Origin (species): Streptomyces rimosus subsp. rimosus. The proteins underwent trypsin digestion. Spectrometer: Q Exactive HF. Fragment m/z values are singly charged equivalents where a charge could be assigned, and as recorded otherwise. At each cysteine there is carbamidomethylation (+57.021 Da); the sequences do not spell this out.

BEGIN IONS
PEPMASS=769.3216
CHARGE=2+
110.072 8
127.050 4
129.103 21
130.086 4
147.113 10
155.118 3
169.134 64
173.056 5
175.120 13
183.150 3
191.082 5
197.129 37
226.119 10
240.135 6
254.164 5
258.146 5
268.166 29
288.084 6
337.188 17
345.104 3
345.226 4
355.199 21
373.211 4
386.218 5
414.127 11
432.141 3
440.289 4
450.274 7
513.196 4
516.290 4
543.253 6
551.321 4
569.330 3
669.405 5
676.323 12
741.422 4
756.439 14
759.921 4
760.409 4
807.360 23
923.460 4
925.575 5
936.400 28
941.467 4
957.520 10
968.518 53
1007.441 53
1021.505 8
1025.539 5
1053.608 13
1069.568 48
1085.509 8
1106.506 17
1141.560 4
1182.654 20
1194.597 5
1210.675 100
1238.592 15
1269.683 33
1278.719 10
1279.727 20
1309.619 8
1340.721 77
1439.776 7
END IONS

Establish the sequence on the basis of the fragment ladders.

With m/z 769.3216 and charge 2+, the precursor has a neutral mass of 1536.629 Da.

Here is the y series, read from the C-terminus and starting from water plus a proton (19.018):
y1 175.120: +156.102 = R
y3 345.226: +170.106 = possibly A + V, or G + L/I
y5 516.290: +171.064 = possibly G + N
y6 676.323: +160.033 = C(+57.02)
y7 807.360: +131.037 = M
y8 936.400: +129.040 = E
y9 1007.441: +71.041 = A
y10 1106.506: +99.065 = V
Final y -> MH+: 431.13 = a gap of unknown composition

b-ion ladder, read starting at the N-terminus, from a single proton (1.007):
b2 173.056: +172.049 = possibly D + G
b3 288.084: +115.028 = D
b4 345.104: +57.020 = G
b5 432.141: +87.037 = S

Reading, N- to C-terminus: [172.049]DGSVAEMC[171.064][170.106]R (unresolved stretches are given as masses).

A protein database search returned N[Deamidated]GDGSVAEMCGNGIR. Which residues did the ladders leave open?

N[Deamidated]G weighs 172.048, for the gap of 172.049.
GN weighs 171.064, for the gap of 171.064.
GI weighs 170.106, for the gap of 170.106.
Whole peptide: calculated 1536.630 Da, measured 1536.629.

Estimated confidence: 98%
Fragment matches:
1007.441  y_9
936.400  y_8
807.360  y_7
1106.506  y_10
175.120  y_1
676.323  y_6
414.127  b_5-H2O
288.084  b_3
173.056  b_2
513.196  b_6-H2O
516.290  y_5
345.226  y_3
432.141  b_5
345.104  b_4